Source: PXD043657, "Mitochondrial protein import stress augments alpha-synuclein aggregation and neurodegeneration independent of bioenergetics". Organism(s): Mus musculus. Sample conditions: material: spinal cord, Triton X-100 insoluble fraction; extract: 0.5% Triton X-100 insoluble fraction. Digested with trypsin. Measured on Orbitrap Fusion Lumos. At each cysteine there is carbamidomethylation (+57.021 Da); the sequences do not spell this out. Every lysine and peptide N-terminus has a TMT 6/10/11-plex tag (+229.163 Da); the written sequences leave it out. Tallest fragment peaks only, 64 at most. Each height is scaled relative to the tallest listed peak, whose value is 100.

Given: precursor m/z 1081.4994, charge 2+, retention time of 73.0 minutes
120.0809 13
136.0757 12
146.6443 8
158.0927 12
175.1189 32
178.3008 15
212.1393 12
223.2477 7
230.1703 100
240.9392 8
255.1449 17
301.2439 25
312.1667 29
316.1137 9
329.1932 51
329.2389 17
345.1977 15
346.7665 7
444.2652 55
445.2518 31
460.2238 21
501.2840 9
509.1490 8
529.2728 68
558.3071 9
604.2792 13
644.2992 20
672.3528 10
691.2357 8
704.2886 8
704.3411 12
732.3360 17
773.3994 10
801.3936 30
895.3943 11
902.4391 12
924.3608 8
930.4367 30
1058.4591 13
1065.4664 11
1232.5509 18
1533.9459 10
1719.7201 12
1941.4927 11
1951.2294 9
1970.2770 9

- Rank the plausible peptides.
  VDGGGGEEPAGSFEDAEGPR (prob. 99%)

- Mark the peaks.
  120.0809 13 immonium F
136.0757 12 ?
146.6443 8 ?
158.0927 12 y1-NH3+
175.1189 32 y1+
178.3008 15 ?
212.1393 12 ?
223.2477 7 ?
230.1703 100 tag ion
240.9392 8 ?
255.1449 17 y2-NH3+
301.2439 25 a1+
312.1667 29 y3-NH3+
316.1137 9 int GEE
329.1932 51 y3+
329.2389 17 b1+
345.1977 15 ?
346.7665 7 ?
444.2652 55 b2+
445.2518 31 ?
460.2238 21 ?
501.2840 9 b3+
509.1490 8 ?
529.2728 68 y5+
558.3071 9 b4+
604.2792 13 ?
644.2992 20 y6+
672.3528 10 b6+
691.2357 8 ?
704.2886 8 ?
704.3411 12 ?
732.3360 17 ?
773.3994 10 a7+
801.3936 30 b7+
895.3943 11 ?
902.4391 12 a8+
924.3608 8 ?
930.4367 30 b8+
1058.4591 13 ?
1065.4664 11 ?
1232.5509 18 y12+
1533.9459 10 ?
1719.7201 12 ?
1941.4927 11 ?
1951.2294 9 ?
1970.2770 9 ?
Looks chimeric with: DDSGQYYCIASNDAGAAR (2+, m/z 1081.99): y5+ 445.25, b2+ 460.22, b4+ 604.28, b5+ 732.34, b6+ 895.39, b7+ 1058.46